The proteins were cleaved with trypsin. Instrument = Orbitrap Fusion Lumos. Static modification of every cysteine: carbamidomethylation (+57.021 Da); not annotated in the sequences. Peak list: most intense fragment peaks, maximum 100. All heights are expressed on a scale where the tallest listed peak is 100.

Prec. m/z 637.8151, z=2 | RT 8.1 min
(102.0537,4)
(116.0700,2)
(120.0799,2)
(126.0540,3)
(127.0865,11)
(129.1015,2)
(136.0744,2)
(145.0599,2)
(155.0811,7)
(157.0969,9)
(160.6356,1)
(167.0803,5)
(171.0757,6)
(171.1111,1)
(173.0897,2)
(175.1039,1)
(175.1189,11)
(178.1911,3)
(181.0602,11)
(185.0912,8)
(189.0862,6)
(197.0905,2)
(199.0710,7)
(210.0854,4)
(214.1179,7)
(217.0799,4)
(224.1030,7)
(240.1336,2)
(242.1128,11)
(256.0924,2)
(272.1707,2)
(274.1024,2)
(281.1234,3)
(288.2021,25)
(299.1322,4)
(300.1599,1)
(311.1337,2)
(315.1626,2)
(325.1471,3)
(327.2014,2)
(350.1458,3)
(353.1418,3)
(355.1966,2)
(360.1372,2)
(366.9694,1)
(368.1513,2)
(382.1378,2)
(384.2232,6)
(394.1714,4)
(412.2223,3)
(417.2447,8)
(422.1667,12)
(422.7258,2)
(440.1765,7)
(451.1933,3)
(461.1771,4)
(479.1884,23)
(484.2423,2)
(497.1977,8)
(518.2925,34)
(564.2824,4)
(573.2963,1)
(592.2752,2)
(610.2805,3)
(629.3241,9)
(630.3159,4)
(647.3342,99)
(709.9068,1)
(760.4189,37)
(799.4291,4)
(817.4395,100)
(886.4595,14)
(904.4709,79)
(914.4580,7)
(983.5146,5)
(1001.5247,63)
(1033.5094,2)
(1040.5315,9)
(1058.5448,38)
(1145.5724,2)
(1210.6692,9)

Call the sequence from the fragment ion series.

At charge 2+, a precursor m/z of 637.8151 gives a neutral mass of 1273.616 Da.

y series, C-terminal residue first, counted from water plus a proton (19.018):
y1 175.1189: +156.1011 = R
y2 288.2021: +113.0832 = L/I
y3 417.2447: +129.0426 = E
y4 518.2925: +101.0478 = T
y5 647.3342: +129.0417 = E
y6 760.4189: +113.0847 = L/I
y7 817.4395: +57.0206 = G
y8 904.4709: +87.0314 = S
y9 1001.5247: +97.0538 = P
y10 1058.5448: +57.0201 = G
y11 1145.5724: +87.0276 = S
Gap from the last y ion to MH+: 129.05 = E

Reading the b ions from the N-terminus, with a proton (1.007) as the start:
b2 217.0799: +216.0726 = a gap consistent with D + T, or E + S
b3 274.1024: +57.0225 = G

With a calculated mass of 1273.615 Da, ESGPSGIETELR is the matched peptide. Caveat: nothing in these steps tells L from I.

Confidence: 0.99
Assignments: a1 (102.0537) | internal-GP-CO (127.0865) | internal-SG (145.0599) | internal-GP (155.0811) | internal-PS-CO (157.0969) | internal-PS-H2O (167.0803) | internal-GI (171.1111) | y1 (175.1189) | internal-PS (185.0912) | a2 (189.0862) | b2-H2O (199.0710) | b2 (217.0799) | internal-SGP-H2O (224.1030) | internal-SGP (242.1128) | b3-H2O (256.0924) | b3 (274.1024) | y2 (288.2021) | internal-GPSG (299.1322) | b4-H2O (353.1418) | internal-PSGI (355.1966) | internal-ETE (360.1372) | y3 (417.2447) | b5-H2O (440.1765) | internal-PSGIE (484.2423) | b6-H2O (497.1977) | y4 (518.2925) | y11-H2O++ (564.2824) | y11++ (573.2963) | b7-H2O (610.2805) | y5-H2O (629.3241) | y5 (647.3342) | y6 (760.4189) | y7-H2O (799.4291) | y7 (817.4395) | y8-H2O (886.4595) | y8 (904.4709) | y9-H2O (983.5146) | y9 (1001.5247) | y10-H2O (1040.5315) | y10 (1058.5448) | y11 (1145.5724)